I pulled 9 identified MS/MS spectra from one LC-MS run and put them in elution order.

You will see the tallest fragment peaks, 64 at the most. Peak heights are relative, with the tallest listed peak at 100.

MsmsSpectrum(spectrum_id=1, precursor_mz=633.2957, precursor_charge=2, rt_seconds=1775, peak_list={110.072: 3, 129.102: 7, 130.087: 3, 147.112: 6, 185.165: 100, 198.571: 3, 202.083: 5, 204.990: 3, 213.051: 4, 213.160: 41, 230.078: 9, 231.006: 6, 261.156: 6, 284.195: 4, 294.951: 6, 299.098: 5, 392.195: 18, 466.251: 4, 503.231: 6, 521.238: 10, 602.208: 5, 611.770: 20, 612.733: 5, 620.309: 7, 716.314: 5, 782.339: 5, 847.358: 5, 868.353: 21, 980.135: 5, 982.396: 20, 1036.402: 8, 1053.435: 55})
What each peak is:
| m/z | ion |
|---|---|
| 129.102 | y1-18 |
| 130.087 | y1-17 |
| 147.112 | y1 |
| 185.165 | a2 |
| 213.160 | b2 |
| 261.156 | y2 |
| 284.195 | b3 |
| 392.195 | y3 |
| 503.231 | y4-18 |
| 521.238 | y4 |
| 620.309 | y5 |
| 982.396 | y8 |
| 1036.402 | y9-17 |
| 1053.435 | y9 |
Match: VIAN[+0.9840]SC[+57.0215]VEMNK (99%)
Modifications: deamidation on N4 and carbamidomethylation on C6
Protein match: N-acetylgalactosamine kinase (GALK2, Q01415)
Organism: Homo sapiens
Neutral mass: 1264.577 Da
Residues the ladder does not order: V1-I2, N4-C6

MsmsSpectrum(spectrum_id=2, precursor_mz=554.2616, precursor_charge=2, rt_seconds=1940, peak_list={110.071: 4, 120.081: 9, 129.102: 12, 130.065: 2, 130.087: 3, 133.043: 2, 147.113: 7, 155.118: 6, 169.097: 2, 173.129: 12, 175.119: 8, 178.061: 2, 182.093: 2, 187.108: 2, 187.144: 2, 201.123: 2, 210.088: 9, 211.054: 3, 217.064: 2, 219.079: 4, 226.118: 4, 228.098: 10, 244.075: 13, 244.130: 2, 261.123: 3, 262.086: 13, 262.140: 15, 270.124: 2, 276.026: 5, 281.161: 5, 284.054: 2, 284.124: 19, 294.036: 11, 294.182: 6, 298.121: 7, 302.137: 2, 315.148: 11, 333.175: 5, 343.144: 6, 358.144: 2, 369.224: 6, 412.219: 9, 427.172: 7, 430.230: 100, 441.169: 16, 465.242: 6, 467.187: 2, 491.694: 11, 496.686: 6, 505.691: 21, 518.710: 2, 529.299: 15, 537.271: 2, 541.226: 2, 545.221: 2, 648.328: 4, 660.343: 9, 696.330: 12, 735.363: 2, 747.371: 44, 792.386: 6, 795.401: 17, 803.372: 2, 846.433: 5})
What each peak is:
| m/z | ion |
|---|---|
| 129.102 | y1-18 |
| 130.087 | y1-17 |
| 133.043 | a1 |
| 147.113 | y1 |
| 169.097 | internal PA |
| 173.129 | internal TV-28 |
| 187.108 | internal VS |
| 201.123 | internal TV |
| 219.079 | internal SM |
| 244.075 | b2-18 |
| 244.130 | y2-18 |
| 262.086 | b2 |
| 262.140 | y2 |
| 284.124 | internal PAD |
| 333.175 | y3 |
| 343.144 | b3-18 |
| 412.219 | y4-18 |
| 430.230 | y4 |
| 465.242 | y9-18(2+) |
| 529.299 | y5 |
| 660.343 | y6 |
| 747.371 | y7 |
| 846.433 | y8 |
Match: C[+57.0215]TVSMVPADK (99%)
Modifications: carbamidomethylation on C1
Protein match: N-acetylgalactosamine kinase (GALK2, Q01415)
Organism: Homo sapiens
Neutral mass: 1106.509 Da
Residues the ladder does not order: C1-T2

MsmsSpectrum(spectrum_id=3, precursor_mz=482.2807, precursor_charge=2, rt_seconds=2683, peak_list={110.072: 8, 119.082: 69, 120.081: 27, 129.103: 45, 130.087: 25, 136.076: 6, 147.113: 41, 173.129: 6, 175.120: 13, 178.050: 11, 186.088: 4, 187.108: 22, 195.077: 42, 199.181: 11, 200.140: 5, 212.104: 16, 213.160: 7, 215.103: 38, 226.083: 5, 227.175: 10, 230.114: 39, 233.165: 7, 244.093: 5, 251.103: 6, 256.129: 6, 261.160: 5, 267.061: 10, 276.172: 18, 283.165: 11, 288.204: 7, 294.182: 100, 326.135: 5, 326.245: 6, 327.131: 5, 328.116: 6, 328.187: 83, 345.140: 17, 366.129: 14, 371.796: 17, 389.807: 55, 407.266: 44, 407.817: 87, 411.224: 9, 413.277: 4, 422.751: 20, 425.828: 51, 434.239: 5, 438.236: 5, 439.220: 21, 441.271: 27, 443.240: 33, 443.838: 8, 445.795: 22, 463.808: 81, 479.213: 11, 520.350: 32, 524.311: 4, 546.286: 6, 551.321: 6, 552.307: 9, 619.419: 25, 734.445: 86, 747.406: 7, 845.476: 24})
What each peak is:
| m/z | ion |
|---|---|
| 120.081 | imm F |
| 129.103 | y1-18 |
| 130.087 | y1-17 |
| 147.113 | y1 |
| 212.104 | b2-18 |
| 230.114 | b2 |
| 276.172 | y2-18 |
| 294.182 | y2 |
| 326.245 | internal VLI |
| 327.131 | b3-18 |
| 328.116 | b3-17 |
| 328.187 | internal DVL |
| 345.140 | b3 |
| 407.266 | y3 |
| 422.751 | y7-18(2+) |
| 441.271 | internal DVLI |
| 520.350 | y4 |
| 619.419 | y5 |
| 734.445 | y6 |
| 845.476 | y7-17 |
Match: TQDVLIFK (99%)
Modifications: none
Protein match: N-acetylgalactosamine kinase (GALK2, Q01415)
Organism: Homo sapiens
Neutral mass: 962.547 Da
Residues the ladder does not order: T1-Q2

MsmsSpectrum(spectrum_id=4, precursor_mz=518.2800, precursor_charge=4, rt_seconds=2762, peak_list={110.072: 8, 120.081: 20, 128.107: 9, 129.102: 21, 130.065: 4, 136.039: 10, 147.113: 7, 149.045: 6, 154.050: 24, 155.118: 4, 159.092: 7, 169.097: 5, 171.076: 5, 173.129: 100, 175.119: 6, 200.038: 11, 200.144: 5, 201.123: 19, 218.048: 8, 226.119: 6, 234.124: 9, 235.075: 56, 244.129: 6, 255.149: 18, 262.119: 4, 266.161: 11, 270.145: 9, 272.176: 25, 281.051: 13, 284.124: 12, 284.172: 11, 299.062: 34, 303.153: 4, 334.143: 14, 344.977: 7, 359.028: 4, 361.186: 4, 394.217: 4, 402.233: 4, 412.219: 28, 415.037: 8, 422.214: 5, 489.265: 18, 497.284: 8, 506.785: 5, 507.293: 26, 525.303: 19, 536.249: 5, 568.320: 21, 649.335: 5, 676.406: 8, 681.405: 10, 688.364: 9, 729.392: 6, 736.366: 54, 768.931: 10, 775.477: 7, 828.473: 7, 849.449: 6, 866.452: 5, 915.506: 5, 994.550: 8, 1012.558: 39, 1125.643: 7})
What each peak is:
| m/z | ion |
|---|---|
| 110.072 | imm H |
| 120.081 | imm F |
| 129.102 | y1-18 |
| 147.113 | y1 |
| 173.129 | a2 |
| 201.123 | b2 |
| 266.161 | y2-18 |
| 270.145 | b3-18 |
| 284.124 | internal PAD |
| 284.172 | y2 |
| 334.143 | internal VSM[+15.9949] |
| 412.219 | internal PADK |
| 422.214 | internal ANVH |
| 497.284 | y4 |
| 506.785 | y9(2+) |
| 525.303 | internal PADKL |
| 568.320 | y5 |
| 681.405 | y6 |
| 768.931 | y14(2+) |
| 828.473 | y7 |
| 915.506 | y8 |
| 994.550 | y9-18 |
| 1012.558 | y9 |
| 1125.643 | y10 |
Match: TVSM[+15.9949]VPADKLPSFLANVHK (99%)
Modifications: oxidation on M4
Protein match: N-acetylgalactosamine kinase (GALK2, Q01415)
Organism: Homo sapiens
Neutral mass: 2069.091 Da
Residues the ladder does not order: T1-V2, S3-V5, P6-K9, N16-V17

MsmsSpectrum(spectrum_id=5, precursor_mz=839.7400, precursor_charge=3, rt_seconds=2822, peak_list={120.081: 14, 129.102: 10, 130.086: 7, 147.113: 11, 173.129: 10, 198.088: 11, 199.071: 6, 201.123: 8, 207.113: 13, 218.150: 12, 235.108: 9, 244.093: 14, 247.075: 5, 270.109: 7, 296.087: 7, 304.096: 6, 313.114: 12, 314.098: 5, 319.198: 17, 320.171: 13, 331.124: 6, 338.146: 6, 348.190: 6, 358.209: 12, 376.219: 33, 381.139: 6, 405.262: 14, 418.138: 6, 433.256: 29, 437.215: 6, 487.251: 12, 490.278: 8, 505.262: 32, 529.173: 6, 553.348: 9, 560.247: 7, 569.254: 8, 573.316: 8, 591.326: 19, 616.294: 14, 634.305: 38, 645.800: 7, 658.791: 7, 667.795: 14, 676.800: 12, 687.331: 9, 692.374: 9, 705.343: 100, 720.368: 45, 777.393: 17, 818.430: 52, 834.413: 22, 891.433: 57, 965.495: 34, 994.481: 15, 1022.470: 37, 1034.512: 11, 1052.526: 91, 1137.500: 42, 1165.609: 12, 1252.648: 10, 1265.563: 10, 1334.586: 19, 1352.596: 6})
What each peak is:
| m/z | ion |
|---|---|
| 120.081 | imm F |
| 129.102 | y1-18 |
| 130.086 | y1-17 |
| 147.113 | y1 |
| 201.123 | y2-17 |
| 207.113 | internal SF-28 |
| 218.150 | y2 |
| 235.108 | internal SF |
| 244.093 | internal DQ |
| 247.075 | internal MD |
| 304.096 | internal GMD |
| 313.114 | internal DQS-18 |
| 319.198 | y3 |
| 320.171 | b2 |
| 331.124 | internal DQS |
| 348.190 | internal ISF |
| 358.209 | y4-18 |
| 376.219 | y4 |
| 405.262 | a3 |
| 433.256 | b3 |
| 437.215 | b9-18(2+) |
| 487.251 | y5-18 |
| 490.278 | b4 |
| 505.262 | y5 |
| 560.247 | b11-18(2+) |
| 569.254 | b11(2+) |
| 573.316 | b5-18 |
| 591.326 | b5 |
| 616.294 | y6-18 |
| 634.305 | y6 |
| 667.795 | b13-18(2+) |
| 676.800 | b13(2+) |
| 687.331 | y7-18 |
| 692.374 | a6 |
| 705.343 | y7 |
| 720.368 | b6 |
| 777.393 | b7 |
| 818.430 | y8 |
| 834.413 | b8 |
| 891.433 | b9 |
| 965.495 | y9 |
| 994.481 | a10 |
| 1022.470 | b10 |
| 1034.512 | y10-18 |
| 1052.526 | y10 |
| 1137.500 | b11 |
| 1165.609 | y11 |
| 1252.648 | y12 |
| 1265.563 | b12 |
| 1334.586 | b13-18 |
| 1352.596 | b13 |
Match: RYIGTEGGGMDQSISFLAEEGTAK (90%)
Modifications: none
Protein match: N-acetylgalactosamine kinase (GALK2, Q01415)
Organism: Homo sapiens
Neutral mass: 2516.198 Da
Residues the ladder does not order: R1-Y2

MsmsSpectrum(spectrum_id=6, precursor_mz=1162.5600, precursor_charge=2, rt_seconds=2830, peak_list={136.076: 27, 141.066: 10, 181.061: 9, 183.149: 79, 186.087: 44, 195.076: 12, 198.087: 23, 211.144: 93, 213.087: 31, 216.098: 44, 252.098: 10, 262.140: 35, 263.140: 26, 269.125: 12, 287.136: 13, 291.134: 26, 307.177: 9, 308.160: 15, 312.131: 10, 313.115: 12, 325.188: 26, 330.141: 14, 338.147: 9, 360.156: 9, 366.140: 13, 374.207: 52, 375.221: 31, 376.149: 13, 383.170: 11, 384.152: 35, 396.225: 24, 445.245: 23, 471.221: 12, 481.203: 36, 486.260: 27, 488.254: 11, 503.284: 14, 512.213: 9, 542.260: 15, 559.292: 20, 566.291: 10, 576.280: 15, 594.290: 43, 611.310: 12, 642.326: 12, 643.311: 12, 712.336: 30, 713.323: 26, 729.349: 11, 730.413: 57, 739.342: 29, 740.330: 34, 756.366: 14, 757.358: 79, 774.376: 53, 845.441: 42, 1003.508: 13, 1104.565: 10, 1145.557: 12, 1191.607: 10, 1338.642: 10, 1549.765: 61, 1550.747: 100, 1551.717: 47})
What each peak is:
| m/z | ion |
|---|---|
| 136.076 | imm Y |
| 183.149 | internal PL-28 |
| 186.087 | b2 |
| 198.087 | internal NT-18 |
| 211.144 | internal PL |
| 213.087 | internal PD |
| 216.098 | internal NT |
| 262.140 | y2 |
| 269.125 | b3-18 |
| 287.136 | b3 |
| 312.131 | internal NTN-18 |
| 325.188 | internal NPL |
| 330.141 | internal NTN |
| 360.156 | internal PDF |
| 374.207 | internal PLY |
| 375.221 | y3 |
| 376.149 | internal YPD |
| 383.170 | b4-18 |
| 384.152 | b4-17 |
| 471.221 | internal N[+0.9840]NIQ |
| 481.203 | b5-17 |
| 486.260 | y4-17 |
| 488.254 | internal NPLY |
| 503.284 | y4 |
| 594.290 | b6-17 |
| 611.310 | b6 |
| 730.413 | y6 |
| 756.366 | b7-18 |
| 757.358 | b7-17 |
| 774.376 | b7 |
| 845.441 | y7 |
| 1003.508 | y9 |
| 1104.565 | y10 |
| 1191.607 | y11 |
| 1338.642 | y12 |
| 1550.747 | y14 |
Match: ANTNPLYPDFSTSAN[+0.9840]NIQIDK (98%)
Modifications: deamidation on N15
Protein match: N-acetylgalactosamine kinase (GALK2, Q01415)
Organism: Homo sapiens
Neutral mass: 2323.105 Da
Residues the ladder does not order: A1-N2, N4-L6, P8-D9, S13-A14, N16-I17, D20-K21

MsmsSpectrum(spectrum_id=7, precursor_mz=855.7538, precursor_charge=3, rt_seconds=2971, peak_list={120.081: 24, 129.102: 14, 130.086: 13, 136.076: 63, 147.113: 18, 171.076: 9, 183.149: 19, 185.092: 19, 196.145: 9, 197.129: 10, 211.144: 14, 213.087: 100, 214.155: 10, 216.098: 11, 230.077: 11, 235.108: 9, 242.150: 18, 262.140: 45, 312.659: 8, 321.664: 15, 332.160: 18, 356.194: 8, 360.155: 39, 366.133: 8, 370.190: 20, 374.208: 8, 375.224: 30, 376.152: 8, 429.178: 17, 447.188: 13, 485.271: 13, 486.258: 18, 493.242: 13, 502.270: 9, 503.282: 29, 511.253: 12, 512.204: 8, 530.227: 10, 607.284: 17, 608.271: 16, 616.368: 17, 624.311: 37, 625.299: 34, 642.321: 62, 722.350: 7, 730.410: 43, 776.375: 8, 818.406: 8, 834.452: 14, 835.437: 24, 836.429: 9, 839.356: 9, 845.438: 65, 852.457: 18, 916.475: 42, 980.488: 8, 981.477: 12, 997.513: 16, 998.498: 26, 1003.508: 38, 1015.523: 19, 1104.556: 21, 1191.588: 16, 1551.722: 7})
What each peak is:
| m/z | ion |
|---|---|
| 120.081 | imm F |
| 129.102 | y1-18 |
| 130.086 | y1-17 |
| 136.076 | imm Y |
| 147.113 | y1 |
| 183.149 | internal PL-28 |
| 185.092 | internal PD-28 |
| 211.144 | internal PL |
| 213.087 | internal PD |
| 214.155 | a2 |
| 216.098 | internal NT |
| 230.077 | internal N[+0.9840]N |
| 235.108 | internal FS |
| 242.150 | b2 |
| 262.140 | y2 |
| 356.194 | internal NIQ |
| 360.155 | internal PDF |
| 374.208 | internal PLY |
| 375.224 | y3 |
| 376.152 | internal YPD |
| 447.188 | internal PDFS |
| 485.271 | y4-18 |
| 486.258 | y4-17 |
| 503.282 | y4 |
| 511.253 | b5-17 |
| 616.368 | y5 |
| 624.311 | b6-18 |
| 625.299 | b6-17 |
| 642.321 | b6 |
| 722.350 | b7-17 |
| 730.410 | y6 |
| 834.452 | b8-18 |
| 835.437 | b8-17 |
| 845.438 | y7 |
| 852.457 | b8 |
| 916.475 | y8 |
| 997.513 | b9-18 |
| 998.498 | b9-17 |
| 1003.508 | y9 |
| 1015.523 | b9 |
| 1104.556 | y10 |
| 1191.588 | y11 |
Match: QLANTNPLYPDFSTSAN[+0.9840]NIQIDK (95%)
Modifications: deamidation on N17
Protein match: N-acetylgalactosamine kinase (GALK2, Q01415)
Organism: Homo sapiens
Neutral mass: 2564.240 Da
Residues the ladder does not order: Q1-L2, A3-N6, P7-L8, P10-F12

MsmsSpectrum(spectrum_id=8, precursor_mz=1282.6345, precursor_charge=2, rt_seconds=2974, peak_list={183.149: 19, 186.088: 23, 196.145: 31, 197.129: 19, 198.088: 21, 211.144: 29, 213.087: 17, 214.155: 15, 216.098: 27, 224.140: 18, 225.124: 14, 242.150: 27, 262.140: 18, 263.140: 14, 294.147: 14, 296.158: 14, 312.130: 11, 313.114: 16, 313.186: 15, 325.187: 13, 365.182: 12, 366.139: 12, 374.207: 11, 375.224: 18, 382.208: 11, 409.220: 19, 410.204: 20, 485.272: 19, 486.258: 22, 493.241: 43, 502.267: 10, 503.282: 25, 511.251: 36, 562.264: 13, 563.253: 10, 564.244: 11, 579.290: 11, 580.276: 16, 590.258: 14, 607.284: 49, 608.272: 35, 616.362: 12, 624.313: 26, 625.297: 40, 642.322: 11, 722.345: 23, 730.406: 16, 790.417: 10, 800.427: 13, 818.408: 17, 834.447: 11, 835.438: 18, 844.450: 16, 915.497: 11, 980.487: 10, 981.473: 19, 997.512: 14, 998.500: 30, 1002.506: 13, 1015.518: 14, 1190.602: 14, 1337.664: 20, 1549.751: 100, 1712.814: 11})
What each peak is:
| m/z | ion |
|---|---|
| 183.149 | internal PL-28 |
| 186.088 | internal AN |
| 198.088 | internal NT-18 |
| 211.144 | internal PL |
| 213.087 | internal PD |
| 214.155 | a2 |
| 216.098 | internal NT |
| 224.140 | b2-18 |
| 225.124 | b2-17 |
| 242.150 | b2 |
| 262.140 | y2 |
| 296.158 | b3-17 |
| 313.186 | b3 |
| 325.187 | internal NPL |
| 374.207 | internal PLY |
| 375.224 | y3 |
| 409.220 | b4-18 |
| 410.204 | b4-17 |
| 485.272 | y4-18 |
| 486.258 | y4-17 |
| 503.282 | y4 |
| 511.251 | b5-17 |
| 616.362 | y5 |
| 624.313 | b6-18 |
| 625.297 | b6-17 |
| 642.322 | b6 |
| 722.345 | b7-17 |
| 730.406 | y6 |
| 834.447 | b8-18 |
| 835.438 | b8-17 |
| 844.450 | y7 |
| 915.497 | y8 |
| 997.512 | b9-18 |
| 998.500 | b9-17 |
| 1002.506 | y9 |
| 1015.518 | b9 |
| 1190.602 | y11 |
| 1337.664 | y12 |
| 1549.751 | y14 |
| 1712.814 | y15 |
Match: QLANTNPLYPDFSTSANNIQIDK (99%)
Modifications: none
Protein match: N-acetylgalactosamine kinase (GALK2, Q01415)
Organism: Homo sapiens
Neutral mass: 2563.254 Da
Residues the ladder does not order: Q1-L2, N4-N6, P7-L8, P10-D11, S13-T14, D22-K23

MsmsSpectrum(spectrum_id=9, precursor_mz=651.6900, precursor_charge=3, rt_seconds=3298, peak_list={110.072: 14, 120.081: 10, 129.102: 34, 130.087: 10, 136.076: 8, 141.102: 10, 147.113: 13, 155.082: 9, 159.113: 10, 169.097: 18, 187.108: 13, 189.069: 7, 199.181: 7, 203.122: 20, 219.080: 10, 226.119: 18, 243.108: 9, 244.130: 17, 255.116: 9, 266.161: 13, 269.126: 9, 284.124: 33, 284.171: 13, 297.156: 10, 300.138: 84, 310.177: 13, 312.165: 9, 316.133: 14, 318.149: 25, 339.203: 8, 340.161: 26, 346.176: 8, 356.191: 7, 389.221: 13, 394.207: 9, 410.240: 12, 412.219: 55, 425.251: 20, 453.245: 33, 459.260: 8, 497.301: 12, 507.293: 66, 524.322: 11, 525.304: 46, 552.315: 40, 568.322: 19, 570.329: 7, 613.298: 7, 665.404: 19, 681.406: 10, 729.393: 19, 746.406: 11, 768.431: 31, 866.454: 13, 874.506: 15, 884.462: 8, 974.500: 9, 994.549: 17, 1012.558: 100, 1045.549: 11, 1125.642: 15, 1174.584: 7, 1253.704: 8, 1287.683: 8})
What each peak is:
| m/z | ion |
|---|---|
| 110.072 | imm H |
| 120.081 | imm F |
| 129.102 | y1-18 |
| 130.087 | y1-17 |
| 147.113 | y1 |
| 159.113 | a2 |
| 169.097 | b2-18 |
| 187.108 | b2 |
| 266.161 | y2-18 |
| 284.124 | internal PAD |
| 284.171 | y2 |
| 300.138 | b3-18 |
| 318.149 | b3 |
| 412.219 | internal PADK |
| 525.304 | internal PADKL |
| 568.322 | y5 |
| 681.406 | y6 |
| 994.549 | y9-18 |
| 1012.558 | y9 |
| 1125.642 | y10 |
Match: VSMVPADKLPSFLANVHK (90%)
Modifications: none
Protein match: N-acetylgalactosamine kinase (GALK2, Q01415)
Organism: Homo sapiens
Neutral mass: 1952.048 Da
Residues the ladder does not order: V1-S2, V4-K8, P10-F12, A14-V16

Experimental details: Source organism: Homo sapiens. Peptide fragmentation: HCD.